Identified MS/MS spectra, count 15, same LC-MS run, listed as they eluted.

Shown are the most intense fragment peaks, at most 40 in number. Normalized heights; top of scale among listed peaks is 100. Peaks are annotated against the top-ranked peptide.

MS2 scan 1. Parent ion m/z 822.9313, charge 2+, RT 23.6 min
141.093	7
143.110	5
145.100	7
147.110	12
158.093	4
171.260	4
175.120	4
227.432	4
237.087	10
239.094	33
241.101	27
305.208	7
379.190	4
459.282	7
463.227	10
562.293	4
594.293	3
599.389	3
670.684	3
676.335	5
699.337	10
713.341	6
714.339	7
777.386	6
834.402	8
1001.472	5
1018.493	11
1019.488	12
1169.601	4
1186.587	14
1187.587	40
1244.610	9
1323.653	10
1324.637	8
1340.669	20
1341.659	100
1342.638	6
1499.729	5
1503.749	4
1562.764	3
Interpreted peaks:
m/z 175.120: y1 +R
m/z 463.227: y5
m/z 562.293: y6 +V
m/z 676.335: y7 +N
m/z 777.386: y8 +T
m/z 834.402: y9 +G
m/z 1018.493: y11 +PS
m/z 1186.587: y13 +PA
m/z 459.282: b2 +[iTRAQ8plex]-PG
m/z 158.093: y1-NH3
m/z 1001.472: y11-NH3
m/z 1019.488: y11 13C
Ranked matches:
1. [iTRAQ8plex]-PGPAPSGTNVGSSGR 99%
Neutral mass: 1643.848 Da

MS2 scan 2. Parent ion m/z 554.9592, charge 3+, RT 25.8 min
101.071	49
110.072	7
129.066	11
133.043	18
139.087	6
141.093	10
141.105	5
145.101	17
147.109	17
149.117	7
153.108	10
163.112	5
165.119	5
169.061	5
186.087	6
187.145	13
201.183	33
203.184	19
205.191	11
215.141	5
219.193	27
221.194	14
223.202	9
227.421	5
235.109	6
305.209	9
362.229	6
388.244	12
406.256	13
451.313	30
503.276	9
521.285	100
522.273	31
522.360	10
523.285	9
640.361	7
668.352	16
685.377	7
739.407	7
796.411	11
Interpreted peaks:
m/z 451.313: y1 +K[iTRAQ8plex]
m/z 522.360: y2 +A
m/z 739.407: y4 +GC[Carbamidomethyl]
m/z 406.256: b1 +[iTRAQ8plex]-T
m/z 521.285: b2 +D
m/z 668.352: b3 +F
m/z 796.411: b4 +Q
m/z 503.276: b2-H2O
m/z 640.361: a3
m/z 101.071: imm(Q)
m/z 133.043: imm(C(cam))
m/z 305.209: intact tag
Ranked matches:
1. [iTRAQ8plex]-TDFQQGC[Carbamidomethyl]AK[iTRAQ8plex] 99%
Neutral mass: 1661.856 Da

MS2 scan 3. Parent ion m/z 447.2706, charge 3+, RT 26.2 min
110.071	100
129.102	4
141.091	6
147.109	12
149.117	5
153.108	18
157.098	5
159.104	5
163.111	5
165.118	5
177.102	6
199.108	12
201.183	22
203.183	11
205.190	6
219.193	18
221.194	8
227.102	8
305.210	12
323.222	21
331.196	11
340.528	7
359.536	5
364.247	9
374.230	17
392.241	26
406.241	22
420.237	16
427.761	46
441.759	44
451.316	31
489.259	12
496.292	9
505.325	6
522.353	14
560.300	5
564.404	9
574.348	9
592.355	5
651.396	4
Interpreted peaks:
m/z 451.316: y1 +K[iTRAQ8plex]
m/z 522.353: y2 +A
m/z 651.396: y3 +E
m/z 392.241: b1 +[iTRAQ8plex]-S
m/z 505.325: b2 +I
m/z 592.355: b3 +S
m/z 574.348: b3-H2O
m/z 364.247: a1
m/z 305.210: intact tag
Ranked matches:
1. [iTRAQ8plex]-SISPEAK[iTRAQ8plex] 99%
Neutral mass: 1338.790 Da

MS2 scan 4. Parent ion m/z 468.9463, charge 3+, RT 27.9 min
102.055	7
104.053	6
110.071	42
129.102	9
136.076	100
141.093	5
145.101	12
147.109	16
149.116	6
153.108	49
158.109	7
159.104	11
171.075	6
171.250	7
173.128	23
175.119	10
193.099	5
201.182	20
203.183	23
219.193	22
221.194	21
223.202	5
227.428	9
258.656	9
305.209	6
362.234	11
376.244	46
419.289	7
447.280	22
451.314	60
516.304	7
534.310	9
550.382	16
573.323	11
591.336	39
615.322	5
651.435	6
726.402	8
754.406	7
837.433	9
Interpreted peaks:
m/z 451.314: y1 +K[iTRAQ8plex]
m/z 550.382: y2 +V
m/z 651.435: y3 +T
m/z 376.244: b1 +[iTRAQ8plex]-A
m/z 447.280: b2 +A
m/z 534.310: b3 +S
m/z 591.336: b4 +G
m/z 754.406: b5 +Y
m/z 516.304: b3-H2O
m/z 573.323: b4-H2O
m/z 837.433: b6-H2O
m/z 419.289: a2
m/z 726.402: a5
m/z 136.076: imm(Y)
m/z 305.209: intact tag
Ranked matches:
1. [iTRAQ8plex]-AASGYTVK[iTRAQ8plex] 99%
Neutral mass: 1403.817 Da

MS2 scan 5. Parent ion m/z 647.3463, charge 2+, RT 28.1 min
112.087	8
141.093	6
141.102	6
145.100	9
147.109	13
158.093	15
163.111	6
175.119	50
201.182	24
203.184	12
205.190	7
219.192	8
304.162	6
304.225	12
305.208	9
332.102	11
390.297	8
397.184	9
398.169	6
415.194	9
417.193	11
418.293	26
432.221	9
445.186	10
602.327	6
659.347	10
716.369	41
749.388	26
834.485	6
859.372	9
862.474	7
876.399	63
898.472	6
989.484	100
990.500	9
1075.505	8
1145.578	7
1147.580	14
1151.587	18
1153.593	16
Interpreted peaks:
m/z 175.119: y1 +R
m/z 304.162: y2 +E
m/z 432.221: y3 +Q
m/z 602.327: y5 +GI
m/z 659.347: y6 +G
m/z 716.369: y7 +G
m/z 876.399: y8 +C[Carbamidomethyl]
m/z 418.293: b1 +[iTRAQ8plex]-L
m/z 749.388: b5
m/z 862.474: b6 +I
m/z 158.093: y1-NH3
m/z 415.194: y3-NH3
m/z 859.372: y8-NH3
m/z 834.485: a6
m/z 332.102: internal-C[Carbamidomethyl]GGG
m/z 112.087: imm(R-NH3)
Ranked matches:
1. [iTRAQ8plex]-LC[Carbamidomethyl]GGGIQER 99%
Neutral mass: 1292.678 Da

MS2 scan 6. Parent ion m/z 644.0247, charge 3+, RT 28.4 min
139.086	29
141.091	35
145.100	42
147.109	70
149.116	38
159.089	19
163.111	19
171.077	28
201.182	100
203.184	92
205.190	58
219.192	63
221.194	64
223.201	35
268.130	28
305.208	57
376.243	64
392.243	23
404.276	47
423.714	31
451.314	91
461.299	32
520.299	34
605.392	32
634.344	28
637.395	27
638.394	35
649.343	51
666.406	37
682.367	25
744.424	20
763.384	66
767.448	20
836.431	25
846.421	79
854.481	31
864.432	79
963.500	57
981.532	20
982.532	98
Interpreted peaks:
m/z 451.314: y1 +K[iTRAQ8plex]
m/z 666.406: y3 +SQ
m/z 767.448: y4 +T
m/z 854.481: y5 +S
m/z 392.243: b1 +[iTRAQ8plex]-S
m/z 520.299: b2 +Q
m/z 634.344: b4 +GG
m/z 763.384: b5 +E
m/z 864.432: b6 +T
m/z 963.500: b7 +V
m/z 846.421: b6-H2O
m/z 836.431: a6
Ranked matches:
1. [iTRAQ8plex]-SQGGETVLSTSQK[iTRAQ8plex] 99%
Neutral mass: 1929.052 Da

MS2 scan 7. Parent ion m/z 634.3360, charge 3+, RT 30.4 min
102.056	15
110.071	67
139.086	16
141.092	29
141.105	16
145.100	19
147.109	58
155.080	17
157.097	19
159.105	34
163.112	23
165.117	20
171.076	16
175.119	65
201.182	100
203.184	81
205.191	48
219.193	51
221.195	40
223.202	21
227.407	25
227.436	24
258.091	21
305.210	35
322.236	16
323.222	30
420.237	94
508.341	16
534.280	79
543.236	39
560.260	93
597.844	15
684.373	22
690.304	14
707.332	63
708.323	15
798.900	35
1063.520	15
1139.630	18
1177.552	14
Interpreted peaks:
m/z 175.119: y1 +R
m/z 560.260: y4 +PC[Carbamidomethyl]Q
m/z 707.332: y5 +F
m/z 1139.630: y6 +K[iTRAQ8plex]
m/z 684.373: y8 2+ +PM
m/z 420.237: b1 +[iTRAQ8plex]-D
m/z 534.280: b2 +N
m/z 597.844: b5 2+ +PMK[iTRAQ8plex]
m/z 543.236: y4-NH3
m/z 690.304: y5-NH3
m/z 305.210: intact tag
Ranked matches:
1. [iTRAQ8plex]-DNPMK[iTRAQ8plex]FPC[Carbamidomethyl]QR 99%
Neutral mass: 1899.986 Da

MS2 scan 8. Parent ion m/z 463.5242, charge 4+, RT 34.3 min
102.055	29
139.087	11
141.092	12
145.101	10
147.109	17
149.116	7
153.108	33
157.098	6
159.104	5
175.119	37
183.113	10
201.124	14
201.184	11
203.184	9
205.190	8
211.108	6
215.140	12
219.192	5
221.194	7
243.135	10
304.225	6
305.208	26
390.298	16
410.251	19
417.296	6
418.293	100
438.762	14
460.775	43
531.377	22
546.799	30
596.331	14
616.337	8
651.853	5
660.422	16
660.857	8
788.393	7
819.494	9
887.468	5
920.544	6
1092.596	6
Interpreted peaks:
m/z 175.119: y1 +R
m/z 819.494: y4 +PK[iTRAQ8plex]D
m/z 410.251: y4 2+
m/z 920.544: y5 +T
m/z 460.775: y5 2+
m/z 1092.596: y7 +GD
m/z 546.799: y7 2+
m/z 596.331: y8 2+ +V
m/z 660.857: y9 2+ +E
m/z 418.293: b1 +[iTRAQ8plex]-I
m/z 531.377: b2 +I
m/z 660.422: b3 +E
m/z 651.853: y9-H2O 2+
m/z 390.298: a1
m/z 157.098: internal-VG
m/z 215.140: internal-IE-CO
m/z 243.135: internal-IE
m/z 102.055: imm(E)
Ranked matches:
1. [iTRAQ8plex]-IIEVGDTPK[iTRAQ8plex]DR 99%
Neutral mass: 1850.068 Da

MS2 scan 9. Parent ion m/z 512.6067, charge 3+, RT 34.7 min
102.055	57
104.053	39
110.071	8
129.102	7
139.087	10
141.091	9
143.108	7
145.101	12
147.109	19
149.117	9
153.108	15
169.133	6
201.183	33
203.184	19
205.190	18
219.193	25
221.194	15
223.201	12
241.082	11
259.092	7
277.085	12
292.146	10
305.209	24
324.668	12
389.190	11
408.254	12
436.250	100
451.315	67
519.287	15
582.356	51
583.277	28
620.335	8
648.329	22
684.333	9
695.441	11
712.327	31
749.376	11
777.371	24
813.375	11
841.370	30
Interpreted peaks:
m/z 451.315: y1 +K[iTRAQ8plex]
m/z 582.356: y2 +M
m/z 695.441: y3 +I
m/z 436.250: b1 +[iTRAQ8plex]-M
m/z 712.327: b3 +M[Oxidation]E
m/z 841.370: b4 +E
m/z 519.287: b2-CH4SO
m/z 648.329: b3-CH4SO
m/z 777.371: b4-CH4SO
m/z 408.254: a1
m/z 684.333: a3
m/z 813.375: a4
m/z 241.082: internal-EE-H2O
m/z 259.092: internal-EE
m/z 277.085: internal-M[Oxidation]E
m/z 102.055: imm(E)
m/z 104.053: imm(M)
m/z 305.209: intact tag
Ranked matches:
1. [iTRAQ8plex]-MM[Oxidation]EEIMK[iTRAQ8plex] 98%
Neutral mass: 1534.798 Da

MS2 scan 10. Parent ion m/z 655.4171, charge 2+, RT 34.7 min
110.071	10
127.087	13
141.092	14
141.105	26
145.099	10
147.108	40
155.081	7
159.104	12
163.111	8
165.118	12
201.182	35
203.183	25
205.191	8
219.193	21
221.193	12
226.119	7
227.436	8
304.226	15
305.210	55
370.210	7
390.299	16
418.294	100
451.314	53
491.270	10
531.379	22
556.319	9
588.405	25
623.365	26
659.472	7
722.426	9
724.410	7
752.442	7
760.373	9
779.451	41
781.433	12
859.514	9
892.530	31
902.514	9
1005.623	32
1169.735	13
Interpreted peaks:
m/z 451.314: y1 +K[iTRAQ8plex]
m/z 623.365: y3 +GD
m/z 722.426: y4 +V
m/z 779.451: y5 +G
m/z 892.530: y6 +I
m/z 418.294: b1 +[iTRAQ8plex]-I
m/z 531.379: b2 +I
m/z 588.405: b3 +G
m/z 859.514: b6 +VGD
m/z 390.299: a1
m/z 305.210: intact tag
Ranked matches:
1. [iTRAQ8plex]-IIGVGDK[iTRAQ8plex] 95%
Neutral mass: 1308.820 Da

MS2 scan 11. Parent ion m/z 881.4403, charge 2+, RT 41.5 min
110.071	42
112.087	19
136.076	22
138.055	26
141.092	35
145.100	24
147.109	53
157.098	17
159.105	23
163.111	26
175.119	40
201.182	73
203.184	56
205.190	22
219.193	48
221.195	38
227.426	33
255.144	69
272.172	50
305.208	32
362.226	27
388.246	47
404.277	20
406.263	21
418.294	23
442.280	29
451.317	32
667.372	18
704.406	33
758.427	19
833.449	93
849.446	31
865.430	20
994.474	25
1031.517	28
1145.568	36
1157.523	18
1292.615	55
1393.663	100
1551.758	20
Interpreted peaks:
m/z 175.119: y1 +R
m/z 272.172: y2 +P
m/z 442.280: y4 +GL
m/z 704.406: y6 +YV
m/z 833.449: y7 +E
m/z 406.263: b1 +[iTRAQ8plex]-T
m/z 667.372: b3 +FN
m/z 255.144: y2-NH3
m/z 1031.517: y9-CH4SO
m/z 865.430: b5-CH4SO
m/z 994.474: b6-CH4SO
m/z 849.446: p-CH4SO 2+
m/z 112.087: imm(R-NH3)
m/z 136.076: imm(Y)
Ranked matches:
1. [iTRAQ8plex]-TFNM[Oxidation]DEYVGLPR 99%
Neutral mass: 1760.866 Da

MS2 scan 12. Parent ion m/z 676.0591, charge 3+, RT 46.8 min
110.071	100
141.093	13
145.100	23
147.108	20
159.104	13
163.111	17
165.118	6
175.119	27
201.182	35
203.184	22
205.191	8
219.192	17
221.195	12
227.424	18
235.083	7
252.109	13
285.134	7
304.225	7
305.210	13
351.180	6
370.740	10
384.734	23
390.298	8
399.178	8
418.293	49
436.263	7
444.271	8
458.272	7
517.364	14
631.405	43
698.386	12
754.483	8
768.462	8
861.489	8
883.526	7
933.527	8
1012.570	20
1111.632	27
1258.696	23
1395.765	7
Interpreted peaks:
m/z 175.119: y1 +R
m/z 754.483: y3 +FK[iTRAQ8plex]
m/z 883.526: y4 +E
m/z 1012.570: y5 +E
m/z 1111.632: y6 +V
m/z 1258.696: y7 +F
m/z 1395.765: y8 +H
m/z 698.386: y8 2+
m/z 418.293: b1 +[iTRAQ8plex]-L
m/z 517.364: b2 +V
m/z 631.405: b3 +N
m/z 768.462: b4 +H
m/z 384.734: b4 2+
m/z 458.272: b5 2+ +F
m/z 390.298: a1
m/z 252.109: internal-NH
m/z 285.134: internal-HF
m/z 399.178: internal-NHF
m/z 110.071: imm(H)
m/z 305.210: intact tag
Ranked matches:
1. [iTRAQ8plex]-LVNHFVEEFK[iTRAQ8plex]R 99%
Neutral mass: 2025.155 Da

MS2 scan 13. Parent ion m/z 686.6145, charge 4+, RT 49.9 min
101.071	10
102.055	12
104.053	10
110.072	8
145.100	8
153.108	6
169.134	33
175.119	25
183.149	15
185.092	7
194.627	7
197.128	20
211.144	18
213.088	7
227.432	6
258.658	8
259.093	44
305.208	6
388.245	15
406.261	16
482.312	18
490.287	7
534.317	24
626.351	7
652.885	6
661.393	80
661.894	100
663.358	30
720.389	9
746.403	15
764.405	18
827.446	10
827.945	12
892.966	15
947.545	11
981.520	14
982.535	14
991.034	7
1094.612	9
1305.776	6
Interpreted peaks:
m/z 175.119: y1 +R
m/z 482.312: y4 +PPL
m/z 661.393: y11 2+
m/z 406.261: b1 +[iTRAQ8plex]-T
m/z 534.317: b2 +Q
m/z 663.358: b3 +E
m/z 764.405: b4 +T
m/z 981.520: y8-NH3
m/z 1094.612: y9-NH3
m/z 652.885: y11-NH3 2+
m/z 746.403: b4-H2O
m/z 101.071: imm(Q)
m/z 102.055: imm(E)
m/z 104.053: imm(M)
m/z 661.894: y11 2+ 13C
Ranked matches:
1. [iTRAQ8plex]-TQETPVMSEDPLISLC[Carbamidomethyl]RPPLR 90%
Neutral mass: 2742.429 Da

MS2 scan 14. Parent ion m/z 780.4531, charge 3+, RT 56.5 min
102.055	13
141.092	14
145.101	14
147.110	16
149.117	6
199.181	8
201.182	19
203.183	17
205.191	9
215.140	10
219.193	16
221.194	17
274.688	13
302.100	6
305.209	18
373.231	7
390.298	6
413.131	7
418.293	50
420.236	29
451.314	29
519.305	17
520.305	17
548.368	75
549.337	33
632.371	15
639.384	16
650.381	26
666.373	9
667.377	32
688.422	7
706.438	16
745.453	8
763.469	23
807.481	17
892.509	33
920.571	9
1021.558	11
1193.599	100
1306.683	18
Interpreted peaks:
m/z 451.314: y1 +K[iTRAQ8plex]
m/z 548.368: y2 +P
m/z 274.688: y2 2+
m/z 706.438: y4 +GT
m/z 807.481: y5 +T
m/z 920.571: y6 +L
m/z 418.293: b1 +[iTRAQ8plex]-I
m/z 549.337: b2 +M
m/z 650.381: b3 +T
m/z 763.469: b4 +L
m/z 892.509: b5 +E
m/z 1021.558: b6 +E
m/z 1193.599: b8 +GD
m/z 1306.683: b9 +I
m/z 688.422: y4-H2O
m/z 632.371: b3-H2O
m/z 745.453: b4-H2O
m/z 390.298: a1
m/z 215.140: internal-TL
m/z 302.100: internal-EGD
m/z 102.055: imm(E)
m/z 305.209: intact tag
Ranked matches:
1. [iTRAQ8plex]-IMTLEEGDIILTGTPK[iTRAQ8plex] 90%
Neutral mass: 2338.337 Da

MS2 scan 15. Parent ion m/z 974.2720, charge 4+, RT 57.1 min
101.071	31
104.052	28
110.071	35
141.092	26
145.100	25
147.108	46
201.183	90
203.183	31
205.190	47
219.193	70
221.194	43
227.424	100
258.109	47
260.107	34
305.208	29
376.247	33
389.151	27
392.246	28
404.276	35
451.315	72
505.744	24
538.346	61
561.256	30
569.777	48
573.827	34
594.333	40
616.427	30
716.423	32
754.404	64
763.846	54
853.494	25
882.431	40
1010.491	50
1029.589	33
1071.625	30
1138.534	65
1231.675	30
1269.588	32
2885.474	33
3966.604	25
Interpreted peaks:
m/z 451.315: y1 +K[iTRAQ8plex]
m/z 538.346: y2 +S
m/z 853.494: y5 +VSE
m/z 1071.625: y14 2+
m/z 392.246: b1 +[iTRAQ8plex]-S
m/z 594.333: b3 +TT
m/z 882.431: b5 +C[Carbamidomethyl]Q
m/z 1010.491: b6 +Q
m/z 1138.534: b7 +Q
m/z 1269.588: b8 +M
m/z 389.151: internal-MQE
m/z 716.423: internal-PAK[iTRAQ8plex]D
m/z 101.071: imm(Q)
m/z 104.052: imm(M)
Ranked matches:
1. [iTRAQ8plex]-STTC[Carbamidomethyl]QQQMQELLPAK[iTRAQ8plex]DIEALFVSESK[iTRAQ8plex] 90%
Neutral mass: 3893.059 Da

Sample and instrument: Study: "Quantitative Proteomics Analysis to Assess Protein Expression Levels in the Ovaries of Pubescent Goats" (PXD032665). The specimen is from Capra hircus. The study compares ovarian protein abundance between prepubertal and pubertal goats of an indigenous breed to find proteins linked to puberty onset. Left ovaries from three prepubertal and three pubertal goats were labelled with iTRAQ, pooled and analysed together by LC-MS/MS. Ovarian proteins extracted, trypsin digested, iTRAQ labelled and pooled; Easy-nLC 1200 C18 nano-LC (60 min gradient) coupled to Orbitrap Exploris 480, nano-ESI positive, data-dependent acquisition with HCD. Sample conditions: strain: Anhui white goat; material: ovary; itraq mix: prepubertal and pubertal ovaries. enzyme=trypsin.